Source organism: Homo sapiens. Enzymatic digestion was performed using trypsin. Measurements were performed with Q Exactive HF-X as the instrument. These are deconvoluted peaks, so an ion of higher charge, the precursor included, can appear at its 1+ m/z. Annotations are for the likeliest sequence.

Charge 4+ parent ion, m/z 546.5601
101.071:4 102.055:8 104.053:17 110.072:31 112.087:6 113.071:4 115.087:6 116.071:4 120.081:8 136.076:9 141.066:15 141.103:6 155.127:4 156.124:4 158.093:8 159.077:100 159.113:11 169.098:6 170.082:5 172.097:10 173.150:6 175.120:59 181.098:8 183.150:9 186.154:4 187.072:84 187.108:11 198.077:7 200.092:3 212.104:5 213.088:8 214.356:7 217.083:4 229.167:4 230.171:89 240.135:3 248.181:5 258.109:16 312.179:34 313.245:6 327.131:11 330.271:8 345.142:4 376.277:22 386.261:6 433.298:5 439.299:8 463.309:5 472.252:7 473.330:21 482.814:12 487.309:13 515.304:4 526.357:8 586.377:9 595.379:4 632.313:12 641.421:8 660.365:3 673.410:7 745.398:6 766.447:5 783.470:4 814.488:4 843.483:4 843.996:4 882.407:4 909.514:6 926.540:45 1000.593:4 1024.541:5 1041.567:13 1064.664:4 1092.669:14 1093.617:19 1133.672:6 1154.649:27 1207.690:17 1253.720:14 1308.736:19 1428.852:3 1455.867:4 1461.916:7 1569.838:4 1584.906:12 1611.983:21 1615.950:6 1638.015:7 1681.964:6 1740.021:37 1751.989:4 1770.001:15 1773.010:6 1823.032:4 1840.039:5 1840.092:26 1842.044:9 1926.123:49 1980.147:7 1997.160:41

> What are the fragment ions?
{"y1 +R": 175.120, "y2 +H": 312.179, "y5 +QK(+229.16)E": 926.540, "y6 +D": 1041.567, "y7 +L": 1154.649, "y8 +V": 1253.720, "y10 +EK(+229.16)": 1740.021, "y12 +SV": 1926.123, "y13 +A": 1997.160, "b2 +DA": 187.072, "b3 +A": 258.109, "b4 +S": 345.142, "y1-NH3": 158.093, "y5-NH3": 909.514, "y6-NH3": 1024.541, "y13-NH3": 1980.147, "b4-H2O": 327.131, "a2": 159.077, "internal SV-CO": 159.113, "internal SV-H2O": 169.098, "internal SV": 187.108, "internal EK(+229.16)": 487.309, "internal VEK(+229.16)": 586.377, "internal SVEK(+229.16)": 673.410, "imm Q": 101.071, "imm E": 102.055, "imm H": 110.072, "imm R-NH3": 112.087, "whole tag": 230.171}

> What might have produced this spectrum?
DAASVEK(+229.16)VLDQK(+229.16)EHR
Chance of being right: 0.99

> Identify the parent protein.
Heterogeneous nuclear ribonucleoprotein A/B (HNRNPAB, Q99729), residues 119 to 133.

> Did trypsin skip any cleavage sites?
2, C-terminal to K7 and K12.

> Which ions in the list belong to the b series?
b2, b3 and b4.

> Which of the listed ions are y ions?
y1, y2, y5, y6, y7, y8, y10, y12 and y13.